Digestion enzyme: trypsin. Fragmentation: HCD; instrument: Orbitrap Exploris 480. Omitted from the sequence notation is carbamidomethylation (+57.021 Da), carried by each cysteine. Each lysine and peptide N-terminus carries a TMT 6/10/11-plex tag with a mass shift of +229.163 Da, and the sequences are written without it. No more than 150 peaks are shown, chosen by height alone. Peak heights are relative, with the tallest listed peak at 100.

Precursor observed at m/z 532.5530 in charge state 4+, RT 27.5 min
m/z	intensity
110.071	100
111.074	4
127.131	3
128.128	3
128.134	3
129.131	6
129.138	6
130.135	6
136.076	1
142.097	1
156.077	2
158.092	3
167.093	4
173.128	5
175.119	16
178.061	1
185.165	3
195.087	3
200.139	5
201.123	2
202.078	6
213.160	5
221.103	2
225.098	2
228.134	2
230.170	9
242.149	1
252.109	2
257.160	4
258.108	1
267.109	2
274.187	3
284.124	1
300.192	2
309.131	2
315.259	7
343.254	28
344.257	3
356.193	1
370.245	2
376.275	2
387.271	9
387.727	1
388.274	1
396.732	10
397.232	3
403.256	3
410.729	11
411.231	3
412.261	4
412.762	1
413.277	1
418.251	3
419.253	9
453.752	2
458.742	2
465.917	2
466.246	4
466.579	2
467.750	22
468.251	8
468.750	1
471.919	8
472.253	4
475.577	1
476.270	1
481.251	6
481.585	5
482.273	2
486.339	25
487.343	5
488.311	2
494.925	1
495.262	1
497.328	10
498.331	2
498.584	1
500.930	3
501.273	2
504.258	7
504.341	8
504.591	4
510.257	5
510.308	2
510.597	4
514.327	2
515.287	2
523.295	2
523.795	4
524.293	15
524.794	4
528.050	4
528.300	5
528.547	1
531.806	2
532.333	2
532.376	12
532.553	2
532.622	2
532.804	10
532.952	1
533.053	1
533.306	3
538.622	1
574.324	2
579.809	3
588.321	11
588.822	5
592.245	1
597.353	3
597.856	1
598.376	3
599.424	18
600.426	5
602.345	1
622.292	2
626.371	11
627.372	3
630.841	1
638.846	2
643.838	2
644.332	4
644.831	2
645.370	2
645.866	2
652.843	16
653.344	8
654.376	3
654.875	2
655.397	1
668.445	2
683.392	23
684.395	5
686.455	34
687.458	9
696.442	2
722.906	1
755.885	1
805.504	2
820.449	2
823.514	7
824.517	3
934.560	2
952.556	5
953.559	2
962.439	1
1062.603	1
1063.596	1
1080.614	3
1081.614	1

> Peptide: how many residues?
Residue count: 17.

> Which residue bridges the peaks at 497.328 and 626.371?
Difference 129.043, in line with glutamate (E) (residue mass 129.043).

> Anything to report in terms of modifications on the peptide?
No modification to report.

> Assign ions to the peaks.
110.071 -> Imm-H; 686.455 -> y6; 343.254 -> b1; 486.339 -> y4; 683.392 -> b5; 467.750 -> b7^2+; 599.424 -> y5; 652.843 -> b10^2+; 175.119 -> y1; 524.293 -> b8^2+; 626.371 -> b4; 588.321 -> b9^2+; 410.729 -> b6^2+; 497.328 -> b3; 387.271 -> y3; 687.458 -> y6 iso1; 230.170 -> intact tag; 468.251 -> b7^2+ iso1; 653.344 -> b10^2+ iso1; 823.514 -> y7; 315.259 -> a1; 130.135 -> reporter ion; 481.251 -> b11^3+; 129.131 -> reporter ion; 129.138 -> reporter ion; 952.556 -> y8; 588.822 -> b9^2+ iso1; 684.395 -> b5 iso1; 487.343 -> y4 iso1; 173.128 -> internal SI-CO; 510.257 -> b12^3+; 528.300 -> p-NH3^4+; 200.139 -> internal NL-CO; 600.426 -> y5 iso1; 213.160 -> internal IV; 481.585 -> b11^3+ iso1; 524.794 -> b8^2+ iso1; 167.093 -> internal GH-CO; 111.074 -> Imm-H iso1; 528.050 -> p-H2O^4+; 257.160 -> y2-NH3; 644.332 -> b10-NH3^2+; 412.261 -> y7^2+; 274.187 -> y2; 654.376 -> y11^2+; 195.087 -> internal GH; 1080.614 -> y9; 598.376 -> a4; 128.134 -> reporter ion; 127.131 -> reporter ion; 403.256 -> y7-H2O^2+; 411.231 -> b6^2+ iso1; 344.257 -> b1 iso1; 597.353 -> y10^2+; 128.128 -> reporter ion; 824.517 -> y7 iso1; 579.809 -> b9-NH3^2+; 185.165 -> internal IV-CO; 158.092 -> y1-NH3; 627.372 -> b4 iso1; 300.192 -> internal SIV; 228.134 -> internal NL; 532.553 -> p^4+; 252.109 -> internal HN; 201.123 -> internal SI; 370.245 -> y3-NH3; 482.273 -> y12^3+; 645.370 -> y11-H2O^2+; 820.449 -> b6; 643.838 -> b10-H2O^2+; 953.559 -> y8 iso1; 645.866 -> y11-H2O^2+ iso1; 654.875 -> y11^2+ iso1; 498.331 -> b3 iso1; 805.504 -> y7-H2O; 668.445 -> y6-H2O; 225.098 -> internal HS; 267.109 -> internal EH; 515.287 -> b8-H2O^2+; 458.742 -> b7-H2O^2+; 309.131 -> internal GHN; 644.831 -> b10-NH3^2+ iso1; 528.547 -> p-NH3^4+ iso1; 388.274 -> y3 iso1; 655.397 -> a5; 356.193 -> internal NLQ; 258.108 -> internal QE; 412.762 -> y7^2+ iso1; 597.856 -> y10^2+ iso1; 1081.614 -> y9 iso1; 755.885 -> b12-H2O^2+; 242.149 -> internal LQ; 284.124 -> internal PGE; 722.906 -> y12^2+; 413.277 -> internal SIVL; 1063.596 -> y9-NH3; 592.245 -> internal PGEGHN; 468.750 -> b7^2+ iso2; 1062.603 -> y9-H2O

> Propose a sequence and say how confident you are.
IPGEGHNLQEHSIVLVR
P(correct): 99%